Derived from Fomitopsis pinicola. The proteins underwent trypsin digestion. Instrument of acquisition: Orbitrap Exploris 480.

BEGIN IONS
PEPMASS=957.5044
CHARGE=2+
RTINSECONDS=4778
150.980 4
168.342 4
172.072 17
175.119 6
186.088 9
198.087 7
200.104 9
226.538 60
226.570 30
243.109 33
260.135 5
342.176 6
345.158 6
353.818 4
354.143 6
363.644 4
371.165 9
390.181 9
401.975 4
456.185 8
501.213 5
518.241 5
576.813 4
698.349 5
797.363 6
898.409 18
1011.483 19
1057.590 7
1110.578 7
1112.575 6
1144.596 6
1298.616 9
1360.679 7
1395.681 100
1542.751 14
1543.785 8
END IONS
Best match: NAGVIVTDSPAQIGAEMLK
Estimated confidence: 90%
Mods: none | Formula: C82H140N22O28S | Error: +0.7 ppm | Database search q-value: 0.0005 | From protein: Succinate--CoA ligase [ADP-forming] subunit alpha, mitochondrial (FOMPIDRAFT_1028344, S8EL05) | Position in protein: 305-323 | Residues the ladder does not order: N1-A2, I5-V6, T7-D8, P10-K19
Fragment matches:
186.09	b2
243.11	b3
342.18	b4
1057.59	y10
1144.60	y11
1360.68	y13
Another precursor seems to contribute: GNAQFPGMVITYAQMER/2 at m/z 956.96, with b2 172.07, y1 175.12, b4 371.17, y6 797.36, y7 898.41, y11 1298.62, y12 1395.68, y13 1542.75